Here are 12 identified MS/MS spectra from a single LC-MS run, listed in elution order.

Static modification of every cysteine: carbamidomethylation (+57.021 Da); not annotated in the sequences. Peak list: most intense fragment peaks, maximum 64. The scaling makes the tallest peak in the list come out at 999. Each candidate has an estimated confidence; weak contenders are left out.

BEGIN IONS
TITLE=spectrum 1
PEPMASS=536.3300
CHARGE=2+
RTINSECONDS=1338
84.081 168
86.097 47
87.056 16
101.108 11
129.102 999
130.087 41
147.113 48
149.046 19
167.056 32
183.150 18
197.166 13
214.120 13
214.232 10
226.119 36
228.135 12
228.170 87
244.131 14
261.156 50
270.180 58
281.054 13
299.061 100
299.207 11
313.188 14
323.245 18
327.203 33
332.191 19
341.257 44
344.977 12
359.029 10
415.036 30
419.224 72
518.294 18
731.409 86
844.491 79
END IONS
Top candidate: VKLGGVVSANK (99%)
Residues the ladder does not order: V1-K2, G4-V6
Assignments: 84.081 (imm. K-NH3), 86.097 (imm. L/I), 87.056 (imm. N), 101.108 (imm. K), 129.102 (y1-H2O), 130.087 (y1-NH3), 147.113 (y1), 214.120 (int GGV), 228.135 (int LGG), 228.170 (b2), 244.131 (y2-NH3), 261.156 (y2), 299.207 (int KLG), 313.188 (int GGVV), 323.245 (b3-H2O), 327.203 (int LGGV), 332.191 (y3), 341.257 (b3), 419.224 (y4), 518.294 (y5), 731.409 (y8), 844.491 (y9)

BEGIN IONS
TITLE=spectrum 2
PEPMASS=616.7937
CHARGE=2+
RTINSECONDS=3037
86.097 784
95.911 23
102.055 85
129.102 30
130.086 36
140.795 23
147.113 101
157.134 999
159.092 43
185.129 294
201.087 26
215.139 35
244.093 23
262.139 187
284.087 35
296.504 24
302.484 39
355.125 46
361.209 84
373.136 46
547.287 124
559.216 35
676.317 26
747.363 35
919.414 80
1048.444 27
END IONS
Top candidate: ALEGDAEWVDK (99%)
Residues the ladder does not order: A1-L2, G4-D5, A6-E7
Assignments: 86.097 (imm. L/I), 102.055 (imm. E), 129.102 (y1-H2O), 130.086 (y1-NH3), 147.113 (y1), 157.134 (a2), 159.092 (imm. W), 185.129 (b2), 201.087 (int AE), 244.093 (int GDA), 262.139 (y2), 361.209 (y3), 373.136 (int EGDA), 547.287 (y4), 747.363 (y6), 919.414 (y8), 1048.444 (y9)

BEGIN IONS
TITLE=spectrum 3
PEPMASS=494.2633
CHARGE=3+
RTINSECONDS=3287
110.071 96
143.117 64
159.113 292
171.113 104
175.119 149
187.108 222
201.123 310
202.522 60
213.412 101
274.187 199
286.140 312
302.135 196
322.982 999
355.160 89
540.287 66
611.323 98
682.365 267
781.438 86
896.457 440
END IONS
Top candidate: IGDLSVDVAAHEVR (99%)
Residues the ladder does not order: I1-G2, L4-V6, H11-E12
Assignments: 110.071 (imm. H), 143.117 (a2), 159.113 (int SV-CO), 171.113 (b2), 175.119 (y1), 187.108 (int SV), 201.123 (int LS), 274.187 (y2), 286.140 (b3), 302.135 (int SVD), 540.287 (y4), 611.323 (y5), 682.365 (y6), 781.438 (y7), 896.457 (y8)

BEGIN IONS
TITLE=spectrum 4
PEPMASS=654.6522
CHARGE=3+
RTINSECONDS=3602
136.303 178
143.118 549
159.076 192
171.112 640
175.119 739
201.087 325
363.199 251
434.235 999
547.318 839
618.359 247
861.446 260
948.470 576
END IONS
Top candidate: VADTVAEADAASDQALASTR (90%)
Residues the ladder does not order: V1-A2, D3-A11, D13-Q14, S18-T19
Assignments: 143.118 (a2), 159.076 (int AS), 171.112 (b2), 175.119 (y1), 201.087 (int AE), 363.199 (y3), 434.235 (y4), 547.318 (y5), 618.359 (y6), 861.446 (y8), 948.470 (y9)

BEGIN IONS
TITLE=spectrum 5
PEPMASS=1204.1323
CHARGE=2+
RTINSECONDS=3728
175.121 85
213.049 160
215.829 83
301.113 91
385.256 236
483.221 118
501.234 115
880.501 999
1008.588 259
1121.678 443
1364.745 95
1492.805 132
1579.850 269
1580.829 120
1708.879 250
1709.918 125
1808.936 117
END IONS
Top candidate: LSQGDVVESGAGADIKPGNNLPLR (90%)
Residues the ladder does not order: L1-D5, G10-A11, G12-D14, P17-L21, P22-L23
Assignments: 175.121 (y1), 301.113 (int QGD), 385.256 (y3), 483.221 (b5-H2O), 501.234 (b5), 880.501 (y8), 1008.588 (y9), 1121.678 (y10), 1364.745 (y13), 1492.805 (y15), 1579.850 (y16), 1708.879 (y17)

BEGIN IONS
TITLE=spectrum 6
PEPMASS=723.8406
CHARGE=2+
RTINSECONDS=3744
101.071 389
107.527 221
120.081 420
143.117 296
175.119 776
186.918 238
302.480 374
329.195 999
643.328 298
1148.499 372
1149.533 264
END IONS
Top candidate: VAQGFDADAGWPGR (90%)
Residues the ladder does not order: V1-Q3, G4-D8, A9-W11, P12-G13
Assignments: 101.071 (imm. Q), 120.081 (imm. F), 143.117 (a2), 175.119 (y1), 329.195 (y3), 643.328 (y6), 1148.499 (y11)

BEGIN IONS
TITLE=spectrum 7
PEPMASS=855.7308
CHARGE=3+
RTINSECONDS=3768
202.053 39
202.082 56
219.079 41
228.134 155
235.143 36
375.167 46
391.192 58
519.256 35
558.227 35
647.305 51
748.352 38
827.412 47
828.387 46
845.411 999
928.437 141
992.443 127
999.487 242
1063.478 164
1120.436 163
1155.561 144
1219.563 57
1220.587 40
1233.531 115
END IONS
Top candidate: SGGSTDATEEAGGIIGVAM(+15.99)PTQQSER (90%)
Residues the ladder does not order: S1-G3, S4-G13, G16-V17, S24-R26
Assignments: 202.082 (b3), 219.079 (int AM(+15.99)), 228.134 (int GGI), 375.167 (int GVAM(+15.99)), 391.192 (y3), 519.256 (y4), 647.305 (y5), 748.352 (y6), 827.412 (y7-H2O), 828.387 (y7-NH3), 845.411 (y7), 992.443 (y8), 999.487 (y9-CH4SO), 1063.478 (y9), 1120.436 (b13), 1219.563 (y11), 1233.531 (b14)

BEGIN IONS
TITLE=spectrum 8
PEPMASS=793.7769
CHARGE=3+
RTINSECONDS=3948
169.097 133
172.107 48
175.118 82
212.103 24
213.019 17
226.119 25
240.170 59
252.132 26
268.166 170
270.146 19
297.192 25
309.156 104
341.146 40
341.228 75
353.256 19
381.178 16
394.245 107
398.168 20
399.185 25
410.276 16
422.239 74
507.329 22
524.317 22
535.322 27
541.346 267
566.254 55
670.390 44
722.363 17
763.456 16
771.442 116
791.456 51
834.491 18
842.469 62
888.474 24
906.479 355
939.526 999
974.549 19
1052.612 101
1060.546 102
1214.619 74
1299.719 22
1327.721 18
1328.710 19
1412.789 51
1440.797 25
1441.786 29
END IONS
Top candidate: LARPAGPQDPGPGLLPATEPAVVR (99%)
Residues the ladder does not order: L1-R3, P4-Q8, P10-G11, P12-G13, P20-V23
Assignments: 169.097 (int PA), 175.118 (y1), 212.103 (int GPG), 226.119 (int PQ), 252.132 (int PGP), 268.166 (int PGL), 270.146 (int PAT), 309.156 (int PGPG), 341.146 (int PQD), 341.228 (b3), 398.168 (int GPQD), 399.185 (int PATE), 422.239 (int PGPGL), 524.317 (y5-NH3), 535.322 (int PGPGLL), 541.346 (y5), 566.254 (int PAGPQD), 670.390 (y6), 763.456 (a8), 771.442 (y7), 791.456 (b8), 842.469 (y8), 888.474 (b9-H2O), 906.479 (b9), 939.526 (y9), 1052.612 (y10), 1060.546 (b11), 1214.619 (b13), 1299.719 (a14), 1327.721 (b14), 1440.797 (b15)

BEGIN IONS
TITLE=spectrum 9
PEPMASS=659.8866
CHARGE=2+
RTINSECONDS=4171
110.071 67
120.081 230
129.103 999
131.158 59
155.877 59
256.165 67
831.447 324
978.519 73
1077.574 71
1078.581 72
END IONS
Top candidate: IKVFPNNLFAR (90%)
Residues the ladder does not order: I1-K2, P5-R11
Assignments: 120.081 (imm. F), 831.447 (y7), 978.519 (y8), 1077.574 (y9), 1078.581 (y9 isotope)

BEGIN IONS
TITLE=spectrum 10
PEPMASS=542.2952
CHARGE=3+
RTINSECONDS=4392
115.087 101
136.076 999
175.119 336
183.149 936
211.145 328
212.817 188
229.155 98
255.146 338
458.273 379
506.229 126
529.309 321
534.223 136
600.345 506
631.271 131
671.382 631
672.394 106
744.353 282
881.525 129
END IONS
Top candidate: PIPSEGYPLAAAVSPR (90%)
Residues the ladder does not order: P1-I2, P3-Y7, P8-L9, V13-P15
Assignments: 136.076 (imm. Y), 175.119 (y1), 183.149 (a2), 211.145 (b2), 255.146 (y2-NH3), 458.273 (y4), 529.309 (y5), 534.223 (int PSEGY), 600.345 (y6), 631.271 (int PSEGYP), 671.382 (y7), 744.353 (b7), 881.525 (y9)

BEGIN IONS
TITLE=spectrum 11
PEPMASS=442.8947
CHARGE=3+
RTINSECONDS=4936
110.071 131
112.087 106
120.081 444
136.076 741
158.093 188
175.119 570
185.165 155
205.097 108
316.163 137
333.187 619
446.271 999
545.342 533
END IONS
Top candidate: FGADDYLVLSAR (90%)
Residues the ladder does not order: F1-G2, A3-L7, S10-A11
Assignments: 112.087 (imm. R-NH3), 120.081 (imm. F), 136.076 (imm. Y), 158.093 (y1-NH3), 175.119 (y1), 205.097 (b2), 316.163 (y3-NH3), 333.187 (y3), 446.271 (y4), 545.342 (y5)

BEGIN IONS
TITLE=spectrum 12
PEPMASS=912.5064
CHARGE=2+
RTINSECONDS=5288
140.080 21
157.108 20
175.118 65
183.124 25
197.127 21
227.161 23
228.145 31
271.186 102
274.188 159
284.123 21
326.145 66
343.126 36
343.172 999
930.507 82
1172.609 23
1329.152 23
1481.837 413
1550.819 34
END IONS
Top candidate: RADPVILEPLMSVEVR (90%)
Residues the ladder does not order: R1-A2, P4-E8, P9-E14
Assignments: 157.108 (y1-H2O), 175.118 (y1), 197.127 (int PV), 228.145 (b2), 274.188 (y2), 284.123 (int ADP), 326.145 (b3-NH3), 343.172 (b3), 930.507 (y8), 1481.837 (y13), 1550.819 (b14)

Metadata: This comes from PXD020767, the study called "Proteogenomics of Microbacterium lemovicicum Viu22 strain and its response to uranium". The biological source of the sample is Microbacterium sp. LEw-1055. Recorded for this sample: strain: Viu22. Digested with trypsin. The instrument used was Q Exactive HF.